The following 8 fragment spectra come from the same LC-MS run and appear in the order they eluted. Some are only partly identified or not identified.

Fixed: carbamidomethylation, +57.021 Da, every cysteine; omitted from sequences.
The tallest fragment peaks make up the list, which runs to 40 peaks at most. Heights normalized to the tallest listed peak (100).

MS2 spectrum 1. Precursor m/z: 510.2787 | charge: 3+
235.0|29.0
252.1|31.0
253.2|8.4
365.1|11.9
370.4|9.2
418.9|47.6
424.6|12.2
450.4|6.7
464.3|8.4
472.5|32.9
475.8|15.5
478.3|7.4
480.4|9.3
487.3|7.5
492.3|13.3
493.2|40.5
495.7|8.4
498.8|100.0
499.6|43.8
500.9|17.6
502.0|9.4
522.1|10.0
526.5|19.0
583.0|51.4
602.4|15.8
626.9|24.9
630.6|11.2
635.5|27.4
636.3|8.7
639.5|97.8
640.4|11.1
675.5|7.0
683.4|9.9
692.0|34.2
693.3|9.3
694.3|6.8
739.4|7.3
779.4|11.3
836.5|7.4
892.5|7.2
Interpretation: NHLLTNPHN(deam)NIIK (very likely, 90%) or NHLLTNPHNN(deam)IIK (long shot, 10%)
Mods: deamidation on N9
Source protein: Uncharacterized protein (TB927.1.1200, Q4GZ99)
Protein positions: 237-249
Identified fragments (best match): 487.3 y4; 602.4 y5 +N(deam); 739.4 y6 +H; 370.4 y6^2; 836.5 y7 +P; 418.9 y7^2; 475.8 y8^2 +N; 526.5 y9^2 +T; 583.0 y10^2 +L; 639.5 y11^2 +L; 472.5 y12^3 +H; 252.1 b2 +NH; 365.1 b3 +L; 478.3 b4 +L; 693.3 b6 +TN; 464.3 b8^2 +PH; 522.1 b9^2 +N(deam); 635.5 b11^2 +NI; 692.0 b12^2 +I; 630.6 y11-H2O^2; 235.0 b2-NH3; 675.5 b6-H2O; 450.4 a4

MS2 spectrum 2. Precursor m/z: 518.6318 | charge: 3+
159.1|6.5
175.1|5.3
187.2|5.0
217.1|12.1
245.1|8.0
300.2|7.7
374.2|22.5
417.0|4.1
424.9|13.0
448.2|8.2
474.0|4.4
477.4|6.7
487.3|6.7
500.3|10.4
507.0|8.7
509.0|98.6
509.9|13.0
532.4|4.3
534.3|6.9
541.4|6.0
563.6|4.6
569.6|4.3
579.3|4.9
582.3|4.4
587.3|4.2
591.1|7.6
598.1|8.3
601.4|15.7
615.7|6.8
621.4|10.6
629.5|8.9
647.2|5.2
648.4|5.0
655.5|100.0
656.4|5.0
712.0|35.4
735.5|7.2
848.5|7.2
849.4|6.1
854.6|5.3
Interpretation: MLN(deam)GKPLVVNIAQR (very likely, 95%)
Mods: deamidation on N3
Source protein: Polyadenylate-binding protein (Tb09.211.0930, Q38E63)
Protein positions: 367-380
Identified fragments: 175.1 y1 +R; 374.2 y3 +AQ; 487.3 y4 +I; 601.4 y5 +N; 569.6 y10^2; 598.1 y11^2 +G; 655.5 y12^2 +N(deam); 712.0 y13^2 +L; 245.1 b2 +ML; 854.6 b8; 477.4 b9^2 +V; 534.3 b10^2 +N; 591.1 b11^2 +I; 217.1 a2; 448.2 y8-NH3^2 or y8-H2O^2

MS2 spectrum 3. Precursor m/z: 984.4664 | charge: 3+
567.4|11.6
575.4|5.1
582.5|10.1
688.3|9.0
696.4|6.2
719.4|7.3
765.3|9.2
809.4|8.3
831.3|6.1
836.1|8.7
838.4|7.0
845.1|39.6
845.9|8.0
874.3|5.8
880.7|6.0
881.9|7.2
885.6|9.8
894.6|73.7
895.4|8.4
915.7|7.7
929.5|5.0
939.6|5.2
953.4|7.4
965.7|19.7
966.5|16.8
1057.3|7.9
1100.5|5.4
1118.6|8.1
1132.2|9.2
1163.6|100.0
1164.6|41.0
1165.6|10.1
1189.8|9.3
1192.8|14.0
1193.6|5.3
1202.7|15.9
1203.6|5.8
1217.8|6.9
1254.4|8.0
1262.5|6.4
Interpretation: FCHKDPDTVASVMEAVPIDAAEPTHGR selected as M+1 (very likely, 90%)
Mods: only the fixed ones
Source protein: Mitochondrial RNA binding complex 1 subunit (27H14.10, Q585T1)
Protein positions: 53-79
Identified fragments: 567.4 y5; 696.4 y6 +E; 838.4 y8 +AA; 953.4 y9 +D; 1163.6 y11 +PI; 582.5 y11^2; 1262.5 y12 +V; 1132.2 y22^2; 1189.8 y23^2 +D; 688.3 b5; 1100.5 b9; 809.4 b14^2; 845.1 b15^2 +A; 894.6 b16^2 +V; 1057.3 b19^2 +PID; 1192.8 b22^2 +AAE; 885.6 b16-H2O^2; 836.1 b15-H2O^2 or y24^3; 1164.6 y11 M+1

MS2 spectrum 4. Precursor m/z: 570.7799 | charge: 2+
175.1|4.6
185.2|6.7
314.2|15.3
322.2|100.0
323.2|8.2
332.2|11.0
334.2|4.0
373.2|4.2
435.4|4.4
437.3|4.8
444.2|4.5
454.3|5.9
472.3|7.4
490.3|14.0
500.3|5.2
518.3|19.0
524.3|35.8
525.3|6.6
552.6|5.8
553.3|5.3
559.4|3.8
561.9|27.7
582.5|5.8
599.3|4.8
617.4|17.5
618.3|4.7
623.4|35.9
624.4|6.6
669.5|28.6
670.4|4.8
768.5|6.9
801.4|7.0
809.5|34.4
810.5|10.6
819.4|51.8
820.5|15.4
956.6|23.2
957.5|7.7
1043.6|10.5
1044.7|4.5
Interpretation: PSFWVSDFR (near certain, 99%)
Mods: none
Source protein: Uncharacterized protein (Tb11.01.0500, Q384L5)
Protein positions: 53-61
Identified fragments: 175.1 y1 +R; 322.2 y2 +F; 437.3 y3 +D; 524.3 y4 +S; 623.4 y5 +V; 809.5 y6 +W; 956.6 y7 +F; 1043.6 y8 +S; 185.2 b2 +PS; 332.2 b3 +F; 518.3 b4 +W; 617.4 b5 +V; 819.4 b7 +SD; 314.2 b3-H2O; 500.3 b4-H2O; 599.3 b5-H2O; 801.4 b7-H2O; 490.3 a4; 561.9 p-H2O^2; 525.3 y4 M+1; 618.3 b5 M+1; 624.4 y5 M+1; 810.5 y6 M+1; 820.5 b7 M+1; 957.5 y7 M+1; 1044.7 y8 M+1

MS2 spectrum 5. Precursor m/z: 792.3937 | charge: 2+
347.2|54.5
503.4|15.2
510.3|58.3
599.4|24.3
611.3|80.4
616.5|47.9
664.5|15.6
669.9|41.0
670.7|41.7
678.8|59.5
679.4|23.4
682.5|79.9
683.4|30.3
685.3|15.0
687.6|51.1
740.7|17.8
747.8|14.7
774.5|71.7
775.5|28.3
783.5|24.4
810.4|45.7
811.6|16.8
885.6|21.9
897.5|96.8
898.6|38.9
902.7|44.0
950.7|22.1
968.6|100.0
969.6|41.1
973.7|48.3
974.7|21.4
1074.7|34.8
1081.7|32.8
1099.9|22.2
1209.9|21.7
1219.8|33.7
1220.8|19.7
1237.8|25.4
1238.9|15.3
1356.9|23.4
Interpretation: NIFQLASQATYN(deam)GR (very likely, 85%) or something else (long shot, 15%)
Mods: deamidation on N12
Source protein: Uncharacterized protein (Tb08.5H5.370, Q57UK0)
Protein positions: 99-112
Identified fragments: 510.3 y4; 611.3 y5 +T; 682.5 y6 +A; 810.4 y7 +Q; 897.5 y8 +S; 968.6 y9 +A; 1081.7 y10 +L; 1209.9 y11 +Q; 1356.9 y12 +F; 503.4 b4; 616.5 b5 +L; 687.6 b6 +A; 774.5 b7 +S; 902.7 b8 +Q; 973.7 b9 +A; 1074.7 b10 +T; 1237.8 b11 +Y; 664.5 y6-H2O; 950.7 y9-H2O; 599.4 b5-NH3; 885.6 b8-NH3; 1219.8 b11-H2O; 347.2 y3 or a3; 783.5 p-H2O^2; 683.4 y6 M+1; 775.5 b7 M+1; 811.6 y7 M+1; 898.6 y8 M+1; 969.6 y9 M+1; 974.7 b9 M+1; 1238.9 b11 M+1

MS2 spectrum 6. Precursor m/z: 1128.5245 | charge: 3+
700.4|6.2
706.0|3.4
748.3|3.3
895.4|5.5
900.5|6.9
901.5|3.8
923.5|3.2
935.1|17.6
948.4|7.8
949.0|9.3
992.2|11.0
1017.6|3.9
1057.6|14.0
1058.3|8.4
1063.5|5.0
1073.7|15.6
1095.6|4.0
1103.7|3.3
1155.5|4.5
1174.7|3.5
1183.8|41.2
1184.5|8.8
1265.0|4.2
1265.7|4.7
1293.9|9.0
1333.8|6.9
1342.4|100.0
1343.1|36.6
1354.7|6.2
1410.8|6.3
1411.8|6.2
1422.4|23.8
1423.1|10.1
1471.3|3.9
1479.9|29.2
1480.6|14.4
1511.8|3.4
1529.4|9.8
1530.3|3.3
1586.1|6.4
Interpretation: IVLVDCPGYGYYNPMETPHLDAENAVASMR selected as M+1 (likely, 75%) or IVLVDCPGYGYYN(deam)PMETPHLDAENAVASMR (long shot, 20%)
Source protein: G domain-containing protein (Tb08.26A17.870, Q57XB3)
Protein positions: 293-322
Identified fragments (best match): 748.3 y7; 948.4 y9 +AE; 1063.5 y10 +D; 706.0 y13^2 +PHL; 1511.8 y14 +T; 935.1 y17^2 +PME; 992.2 y18^2 +N; 1073.7 y19^2 +Y; 1183.8 y21^2 +GY; 1265.0 y22^2 +Y; 1293.9 y23^2 +G; 1342.4 y24^2 +P; 1422.4 y25^2 +C; 1479.9 y26^2 +D; 1529.4 y27^2 +V; 700.4 b6; 1017.6 b9 +PGY; 1174.7 y21-H2O^2; 1057.6 y28^3 or b10-NH3

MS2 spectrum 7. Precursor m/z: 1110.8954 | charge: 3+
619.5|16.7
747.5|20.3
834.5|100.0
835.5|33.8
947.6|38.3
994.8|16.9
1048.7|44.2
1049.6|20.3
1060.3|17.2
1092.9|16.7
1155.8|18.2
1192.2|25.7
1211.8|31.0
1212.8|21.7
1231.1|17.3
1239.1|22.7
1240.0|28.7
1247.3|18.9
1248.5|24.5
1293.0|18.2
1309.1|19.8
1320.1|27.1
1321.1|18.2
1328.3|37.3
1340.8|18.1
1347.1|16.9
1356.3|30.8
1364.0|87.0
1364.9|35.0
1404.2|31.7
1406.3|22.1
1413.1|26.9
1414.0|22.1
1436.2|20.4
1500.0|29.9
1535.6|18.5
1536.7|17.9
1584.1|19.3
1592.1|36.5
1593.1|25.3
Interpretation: DKLILN(deam)PTVTSDGAFSTDLEYTISQCGAALK selected as M+1 (toss-up, 50%) or DKLILNPTVTSDGAFSTDLEYTISQCGAALK selected as M+2 (toss-up, 40%)
Source protein: Voltage-dependent anion-selective channel (25N14.5, Q586M2)
Protein positions: 43-73
Identified fragments (best match): 619.5 y6; 747.5 y7 +Q; 834.5 y8 +S; 947.6 y9 +I; 1048.7 y10 +T; 1211.8 y11 +Y; 1340.8 y12 +E; 1060.3 b20^2; 1192.2 b22^2 +YT; 1356.3 b25^2 +ISQ; 1436.2 b26^2 +C; 1592.1 b30^2; 1155.8 a11; 1049.6 y10 M+1; 1212.8 y11 M+1

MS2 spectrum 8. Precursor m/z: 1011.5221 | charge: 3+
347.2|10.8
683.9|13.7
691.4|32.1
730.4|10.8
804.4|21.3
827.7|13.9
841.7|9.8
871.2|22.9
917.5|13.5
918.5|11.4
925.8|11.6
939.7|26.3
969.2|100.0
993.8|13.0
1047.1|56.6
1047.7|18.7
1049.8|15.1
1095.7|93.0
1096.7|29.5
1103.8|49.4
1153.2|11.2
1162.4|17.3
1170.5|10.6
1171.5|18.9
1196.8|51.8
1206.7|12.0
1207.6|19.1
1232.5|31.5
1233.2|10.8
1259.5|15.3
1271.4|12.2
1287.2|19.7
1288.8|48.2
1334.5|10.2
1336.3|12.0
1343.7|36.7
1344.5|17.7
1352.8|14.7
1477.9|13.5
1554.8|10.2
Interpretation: TLLQLADALRPVSVGMCCELLCALAEK selected as M+1 (near certain, 98%)
Mods: only the fixed ones
Source protein: Uncharacterized protein (Tb06.3A7.700, Q585C7)
Protein positions: 96-122
Identified fragments: 347.2 y3 +AEK; 691.4 y6 +CAL; 804.4 y7 +L; 917.5 y8 +L; 1206.7 y10 +CE; 683.9 y11^2 +C; 1554.8 y13 +GM; 827.7 y14^2 +V; 871.2 y15^2 +S; 969.2 y17^2 +PV; 1047.1 y18^2 +R; 1103.8 y19^2 +L; 1196.8 y21^2 +DA; 1232.5 y22^2 +A; 1288.8 y23^2 +L; 1352.8 y24^2 +Q; 1095.7 b10; 1477.9 b14; 993.8 b18^2; 1171.5 b21^2 +ELL; 1096.7 b10 M+1

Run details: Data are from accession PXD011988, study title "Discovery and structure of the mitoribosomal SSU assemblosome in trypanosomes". Sample organism: Trypanosoma brucei brucei TREU927. Sample conditions: strain: TREU927; material: affinity-purified mitoribosomal small subunit assembly intermediate. Enzymatic digestion was performed using trypsin. Measured on LTQ Orbitrap Elite. Expect fragment mass errors of up to 0.5 m/z.